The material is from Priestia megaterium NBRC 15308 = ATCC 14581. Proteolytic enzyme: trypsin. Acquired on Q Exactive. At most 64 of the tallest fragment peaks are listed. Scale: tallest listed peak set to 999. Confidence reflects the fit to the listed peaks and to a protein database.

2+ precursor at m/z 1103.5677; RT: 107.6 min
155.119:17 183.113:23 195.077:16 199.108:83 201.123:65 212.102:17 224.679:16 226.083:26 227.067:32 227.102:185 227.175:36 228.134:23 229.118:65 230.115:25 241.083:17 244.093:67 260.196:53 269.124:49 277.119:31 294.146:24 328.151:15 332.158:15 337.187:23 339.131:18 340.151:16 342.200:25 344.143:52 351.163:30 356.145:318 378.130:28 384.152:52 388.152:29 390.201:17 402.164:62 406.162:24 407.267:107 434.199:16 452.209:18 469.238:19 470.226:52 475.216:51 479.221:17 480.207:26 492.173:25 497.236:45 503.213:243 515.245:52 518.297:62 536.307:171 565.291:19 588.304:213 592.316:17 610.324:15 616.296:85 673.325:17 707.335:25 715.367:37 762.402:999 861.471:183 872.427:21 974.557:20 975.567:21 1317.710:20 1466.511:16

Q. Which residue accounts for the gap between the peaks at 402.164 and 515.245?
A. The residue matching the gap of 113.081 is leucine or isoleucine (L/I), residue mass 113.084.

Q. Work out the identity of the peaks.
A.
mz,ion
260.196,y2 +LK
407.267,y3 +F
536.307,y4 +E
762.402,y6 +PE
861.471,y7 +V
974.557,y8 +I
1317.710,y11 +DDI
402.164,b4
515.245,b5 +L
518.297,y4-H2O
269.124,b3-H2O
384.152,b4-H2O
497.236,b5-H2O
610.324,b6-H2O
199.108,int. PE-CO
201.123,int. DL-CO
212.102,int. TQ-H2O
227.102,int. PE
227.175,int. LL
228.134,int. LN
229.118,int. DL
230.115,int. TQ
244.093,int. QD
277.119,int. EF
342.200,int. DLL
344.143,int. DDI
356.145,int. PEE
378.130,int. FDD
388.152,int. EEF-H2O
390.201,int. EFL
406.162,int. EEF
492.173,int. NFDD
503.213,int. PEEF
616.296,int. PEEFL
975.567,y8 iso1

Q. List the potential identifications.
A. GTQDLLNFDDIIVPEEFLK - confident, 99%

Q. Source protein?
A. Putative plasmid stability protein (BG04_5718, A0A0B6B0I0), residues 184 to 202.

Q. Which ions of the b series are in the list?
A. b4 and b5.

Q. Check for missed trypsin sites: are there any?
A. The peptide contains none.

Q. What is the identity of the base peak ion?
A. The ion y6 gives the peak at m/z 762.402; it corresponds to the last 6 residues (PEEFLK), charge 1+.